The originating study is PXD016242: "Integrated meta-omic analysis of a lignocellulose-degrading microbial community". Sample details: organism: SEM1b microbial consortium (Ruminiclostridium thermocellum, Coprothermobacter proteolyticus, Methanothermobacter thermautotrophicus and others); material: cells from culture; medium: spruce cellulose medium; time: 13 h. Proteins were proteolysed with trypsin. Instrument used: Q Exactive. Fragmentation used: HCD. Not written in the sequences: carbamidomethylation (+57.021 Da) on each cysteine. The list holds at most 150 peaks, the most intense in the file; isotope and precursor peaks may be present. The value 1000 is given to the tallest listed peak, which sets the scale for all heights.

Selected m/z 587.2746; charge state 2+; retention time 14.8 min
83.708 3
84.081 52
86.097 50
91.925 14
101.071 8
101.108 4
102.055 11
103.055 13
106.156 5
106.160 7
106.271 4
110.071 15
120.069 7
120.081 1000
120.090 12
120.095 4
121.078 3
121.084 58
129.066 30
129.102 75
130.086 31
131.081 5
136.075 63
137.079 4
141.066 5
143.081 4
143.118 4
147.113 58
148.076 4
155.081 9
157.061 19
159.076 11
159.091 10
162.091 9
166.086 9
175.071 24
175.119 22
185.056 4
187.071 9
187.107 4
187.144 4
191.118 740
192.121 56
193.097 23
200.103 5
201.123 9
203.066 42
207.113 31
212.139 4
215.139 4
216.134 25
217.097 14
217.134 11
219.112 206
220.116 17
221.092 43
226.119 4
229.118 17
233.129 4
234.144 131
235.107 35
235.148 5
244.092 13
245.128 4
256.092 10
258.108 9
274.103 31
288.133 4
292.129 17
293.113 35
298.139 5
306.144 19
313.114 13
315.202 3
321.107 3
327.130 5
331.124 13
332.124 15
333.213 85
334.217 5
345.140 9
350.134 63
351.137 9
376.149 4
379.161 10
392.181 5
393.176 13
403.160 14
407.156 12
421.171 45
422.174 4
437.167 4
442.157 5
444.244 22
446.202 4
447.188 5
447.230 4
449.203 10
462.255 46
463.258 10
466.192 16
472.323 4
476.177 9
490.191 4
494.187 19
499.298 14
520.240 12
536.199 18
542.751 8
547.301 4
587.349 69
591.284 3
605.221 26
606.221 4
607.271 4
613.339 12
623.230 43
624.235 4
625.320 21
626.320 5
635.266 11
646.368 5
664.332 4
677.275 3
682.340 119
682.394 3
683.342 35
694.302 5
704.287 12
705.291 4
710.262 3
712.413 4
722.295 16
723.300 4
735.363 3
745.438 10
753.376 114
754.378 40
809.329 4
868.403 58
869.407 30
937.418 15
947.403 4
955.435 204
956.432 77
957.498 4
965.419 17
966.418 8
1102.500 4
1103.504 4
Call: AFSDAGYEVSK
Estimated probability: 99%
Lower-ranked matches: none close
Modified residues: none
Formula: C52H76N12O19
Monoisotopic mass: 1172.5350 Da
Mass error: -0.3 ppm
Share of listed intensity explained: 84%
Backbone bonds with an ion: 10 of 10
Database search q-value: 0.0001
Organism: Acetivibrio thermocellus
Measured neutral mass: 1172.535 Da
Matched peaks: 147.113 -> y1 | 234.144 -> y2 | 333.213 -> y3 | 462.255 -> y4 | 625.320 -> y5 | 682.340 -> y6 | 753.376 -> y7 | 868.403 -> y8 | 955.435 -> y9 | 1102.500 -> y10 | 219.112 -> b2 | 306.144 -> b3 | 421.171 -> b4 | 129.102 -> y1-H2O | 130.086 -> y1-NH3 | 216.134 -> y2-H2O | 315.202 -> y3-H2O | 444.244 -> y4-H2O | 664.332 -> y6-H2O | 735.363 -> y7-H2O | 937.418 -> y9-H2O | 542.751 -> y10-H2O++ | 288.133 -> b3-H2O | 403.160 -> b4-H2O | 191.118 -> a2 | 393.176 -> a4 | 101.071 -> internal AG-CO | 129.066 -> internal AG | 159.076 -> internal DA-CO | 175.071 -> internal SD-CO | 185.056 -> internal SD-H2O | 187.071 -> internal DA | 187.107 -> internal VS | 193.097 -> internal GY-CO | 201.123 -> internal EV-CO | 203.066 -> internal SD | 207.113 -> internal FS-CO | 217.097 -> internal FS-H2O | 221.092 -> internal GY | 229.118 -> internal EV | 235.107 -> internal FS | 244.092 -> internal DAG | 256.092 -> internal SDA-H2O | 274.103 -> internal SDA | 292.129 -> internal AGY | 293.113 -> internal YE | 331.124 -> internal SDAG | 332.124 -> internal FSD-H2O | 350.134 -> internal FSD | 392.181 -> internal YEV | 407.156 -> internal DAGY | 449.203 -> internal GYEV | 84.081 -> immonium K-NH3 | 101.108 -> immonium K | 102.055 -> immonium E | 120.081 -> immonium F | 136.075 -> immonium Y | 137.079 -> immonium Y isotope | 192.121 -> a2 isotope | 220.116 -> b2 isotope | 235.148 -> y2 isotope | 334.217 -> y3 isotope | 351.137 -> internal FSD isotope | 422.174 -> b4 isotope | 463.258 -> y4 isotope | 626.320 -> y5 isotope | 683.342 -> y6 isotope | 754.378 -> y7 isotope | 869.407 -> y8 isotope | 956.432 -> y9 isotope | 1103.504 -> y10 isotope